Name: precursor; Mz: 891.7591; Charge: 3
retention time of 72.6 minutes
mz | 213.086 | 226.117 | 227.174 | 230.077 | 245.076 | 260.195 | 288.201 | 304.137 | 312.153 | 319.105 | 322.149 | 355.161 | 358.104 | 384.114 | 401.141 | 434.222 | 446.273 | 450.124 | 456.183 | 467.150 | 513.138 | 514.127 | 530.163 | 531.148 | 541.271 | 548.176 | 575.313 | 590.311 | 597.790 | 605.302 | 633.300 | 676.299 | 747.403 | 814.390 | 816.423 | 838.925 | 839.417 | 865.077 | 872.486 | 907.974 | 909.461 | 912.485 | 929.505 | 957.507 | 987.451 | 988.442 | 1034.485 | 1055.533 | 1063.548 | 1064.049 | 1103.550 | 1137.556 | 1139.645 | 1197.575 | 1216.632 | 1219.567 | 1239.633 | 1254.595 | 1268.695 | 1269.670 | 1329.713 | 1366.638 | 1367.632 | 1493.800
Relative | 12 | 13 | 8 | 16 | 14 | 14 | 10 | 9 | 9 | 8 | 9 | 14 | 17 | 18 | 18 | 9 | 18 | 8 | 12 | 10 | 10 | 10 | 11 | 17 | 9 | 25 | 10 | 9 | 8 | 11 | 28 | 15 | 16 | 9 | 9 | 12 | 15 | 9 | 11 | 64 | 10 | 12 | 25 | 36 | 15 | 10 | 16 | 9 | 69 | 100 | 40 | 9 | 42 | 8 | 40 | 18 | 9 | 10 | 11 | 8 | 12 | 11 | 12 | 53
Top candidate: DNGNM[Oxidation]PDVPSHPQEPLGPSLEWLK
Reliability: 50%
Other contenders: DNGNM[Oxidation]PDVPSHPQEPLGPSLEWIK, probability 50%
Neutral mass: 2672.255 Da
Ions assigned, taking the likeliest candidate: y2 260.195, y3 446.273, y4 575.313, y7 872.486, y8 929.505, y10 1139.645, y11 1268.695, y13 1493.800, y13++ 747.403, y16++ 907.974, y17++ 957.507, y19++ 1063.548, b2 230.077, b4 401.141, b5 548.176, y8-NH3 912.485, b4-NH3 384.114, b5-H2O 530.163, b5-NH3 531.148, int PD 213.086, int PQ 226.117, int PSH-H2O 304.137, int PDV 312.153, int GNM[Oxidation] 319.105, int PSH 322.149, int PQE 355.161, int PDVPSH 633.300, int PSHPQE 676.299, y19++ isotope 1064.049
Probably mixed in: QMDESSFTMTFFGQGYSHGVSAEK/3 at m/z 891.05, with y4 434.222, y6 590.311, y10 1034.485, y12 1219.567, y13 1366.638

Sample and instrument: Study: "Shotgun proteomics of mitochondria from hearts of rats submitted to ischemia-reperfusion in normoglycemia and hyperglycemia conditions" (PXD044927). Origin (species): Rattus norvegicus. The sample: material: cardiac mitochondria; treatment: ex vivo ischemia-reperfusion; medium: hyperglycemic Krebs-Henseleit buffer. Peptides were generated by digestion with trypsin. Which instrument? Q Exactive HF.